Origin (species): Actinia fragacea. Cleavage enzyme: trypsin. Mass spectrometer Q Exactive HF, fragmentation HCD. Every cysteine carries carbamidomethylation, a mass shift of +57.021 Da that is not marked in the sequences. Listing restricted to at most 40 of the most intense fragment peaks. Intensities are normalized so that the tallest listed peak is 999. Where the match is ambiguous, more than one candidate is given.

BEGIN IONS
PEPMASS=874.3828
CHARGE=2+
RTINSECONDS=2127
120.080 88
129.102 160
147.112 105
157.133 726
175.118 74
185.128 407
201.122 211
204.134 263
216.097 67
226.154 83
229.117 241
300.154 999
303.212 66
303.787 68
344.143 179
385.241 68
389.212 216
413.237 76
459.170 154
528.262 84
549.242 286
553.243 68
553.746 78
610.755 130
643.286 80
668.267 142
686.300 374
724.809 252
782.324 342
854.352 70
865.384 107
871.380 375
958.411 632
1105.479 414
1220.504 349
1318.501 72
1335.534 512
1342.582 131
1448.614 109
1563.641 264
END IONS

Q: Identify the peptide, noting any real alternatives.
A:
1) AIDLDDFSGQHCGQGK - very strong

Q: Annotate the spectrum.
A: 120.080 imm F, 129.102 y1-H2O, 147.112 y1, 157.133 a2, 185.128 b2, 201.122 internal ID-CO, 204.134 y2, 229.117 internal ID, 300.154 b3, 344.143 internal DLD, 385.241 a4, 389.212 y4, 413.237 b4, 459.170 internal DLDD, 528.262 b5, 549.242 y5, 553.243 y10++, 553.746 y10++ isotope, 610.755 y11++, 643.286 b6, 668.267 y12++, 686.300 y6, 724.809 y13++, 782.324 y14++, 854.352 y8-NH3, 865.384 parent-H2O++, 871.380 y8, 958.411 y9, 1105.479 y10, 1220.504 y11, 1318.501 y12-NH3, 1335.534 y12, 1448.614 y13, 1563.641 y14

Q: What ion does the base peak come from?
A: Ion b3 is the peak at m/z 300.154: the first 3 residues (AID), charge 1+.

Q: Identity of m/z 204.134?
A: The identity of the m/z 204.134 peak is y2: the last 2 residues (GK), charge 1+.